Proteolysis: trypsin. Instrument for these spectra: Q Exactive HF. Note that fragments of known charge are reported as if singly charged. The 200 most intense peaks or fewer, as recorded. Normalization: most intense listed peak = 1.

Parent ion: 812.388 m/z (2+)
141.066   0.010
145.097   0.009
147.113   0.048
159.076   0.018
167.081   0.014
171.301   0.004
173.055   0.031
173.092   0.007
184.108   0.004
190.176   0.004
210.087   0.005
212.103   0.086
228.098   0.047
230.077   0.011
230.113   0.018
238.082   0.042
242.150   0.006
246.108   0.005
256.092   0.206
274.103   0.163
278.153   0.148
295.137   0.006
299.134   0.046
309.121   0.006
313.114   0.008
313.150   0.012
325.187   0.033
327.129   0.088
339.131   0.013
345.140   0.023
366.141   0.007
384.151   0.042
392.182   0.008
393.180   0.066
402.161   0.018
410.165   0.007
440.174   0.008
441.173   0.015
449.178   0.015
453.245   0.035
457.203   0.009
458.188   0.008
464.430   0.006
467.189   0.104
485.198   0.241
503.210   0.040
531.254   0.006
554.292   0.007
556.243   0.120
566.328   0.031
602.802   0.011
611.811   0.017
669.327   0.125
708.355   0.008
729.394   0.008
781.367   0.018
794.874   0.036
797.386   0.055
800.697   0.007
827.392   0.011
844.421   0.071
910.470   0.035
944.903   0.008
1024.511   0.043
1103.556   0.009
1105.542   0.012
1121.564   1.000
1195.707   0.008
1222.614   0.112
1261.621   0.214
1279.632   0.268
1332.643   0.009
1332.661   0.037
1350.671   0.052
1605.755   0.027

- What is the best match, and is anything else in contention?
  DGTAGTPNLQLYDMK, very strong

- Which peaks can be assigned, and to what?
  141.066 -> int. GT-H2O; 145.097 -> int. TA-CO; 147.113 -> y1; 159.076 -> int. GT; 173.055 -> b2; 173.092 -> int. TA; 184.108 -> int. PN-CO; 212.103 -> int. PN; 230.113 -> int. GTA; 242.150 -> int. LQ; 246.108 -> a3; 256.092 -> b3-H2O; 274.103 -> b3; 278.153 -> y2; 295.137 -> int. TPN-H2O; 313.150 -> int. TPN; 325.187 -> int. PNL; 327.129 -> b4-H2O; 345.140 -> b4; 384.151 -> b5-H2O; 392.182 -> int. LYD; 393.180 -> y3; 402.161 -> b5; 453.245 -> int. PNLQ; 485.198 -> b6-H2O; 503.210 -> b6; 556.243 -> y4; 566.328 -> int. PNLQL; 602.802 -> y10-H2O++; 611.811 -> y10++; 669.327 -> y5; 729.394 -> int. PNLQLY; 797.386 -> y6; 827.392 -> b9; 910.470 -> y7; 1024.511 -> y8; 1103.556 -> y9-H2O; 1121.564 -> y9; 1222.614 -> y10; 1261.621 -> y11-H2O; 1279.632 -> y11; 1332.661 -> y12-H2O; 1350.671 -> y12